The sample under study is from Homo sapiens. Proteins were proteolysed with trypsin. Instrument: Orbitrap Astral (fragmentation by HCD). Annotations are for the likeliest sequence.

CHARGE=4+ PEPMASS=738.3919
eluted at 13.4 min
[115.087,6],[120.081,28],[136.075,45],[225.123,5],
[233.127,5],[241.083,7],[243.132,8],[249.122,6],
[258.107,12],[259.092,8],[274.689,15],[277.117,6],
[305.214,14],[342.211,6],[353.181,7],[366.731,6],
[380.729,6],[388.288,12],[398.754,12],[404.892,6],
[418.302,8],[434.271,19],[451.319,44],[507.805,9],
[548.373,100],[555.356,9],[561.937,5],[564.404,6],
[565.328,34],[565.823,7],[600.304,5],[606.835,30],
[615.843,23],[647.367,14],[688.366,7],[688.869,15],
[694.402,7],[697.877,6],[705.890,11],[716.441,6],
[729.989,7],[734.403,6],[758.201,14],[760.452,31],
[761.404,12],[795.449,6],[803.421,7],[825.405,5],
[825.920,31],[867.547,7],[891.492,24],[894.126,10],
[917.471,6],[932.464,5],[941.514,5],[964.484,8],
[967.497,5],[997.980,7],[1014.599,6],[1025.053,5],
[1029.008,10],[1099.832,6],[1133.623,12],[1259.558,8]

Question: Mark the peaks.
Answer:
m/z 120.081: imm(F)
m/z 136.075: imm(Y)
m/z 241.083: internal EE-H2O
m/z 249.122: internal EF-CO
m/z 258.107: internal QE
m/z 259.092: internal EE
m/z 274.689: y2++
m/z 277.117: internal EF
m/z 305.214: tag ion
m/z 342.211: b3++
m/z 398.754: b4++
m/z 418.302: b1+
m/z 434.271: b5++
m/z 451.319: y1+
m/z 507.805: b6++
m/z 548.373: y2+
m/z 555.356: b2+
m/z 606.835: b8-H2O++
m/z 615.843: b8++
m/z 688.366: b9-H2O++
m/z 688.869: b9-NH3++
m/z 761.404: b10++
m/z 825.920: b11++
m/z 1014.599: b6+

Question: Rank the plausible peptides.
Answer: [TMTpro]-LHQLAFDTYQEFEEAYIPK[TMTpro] (confident, 99%)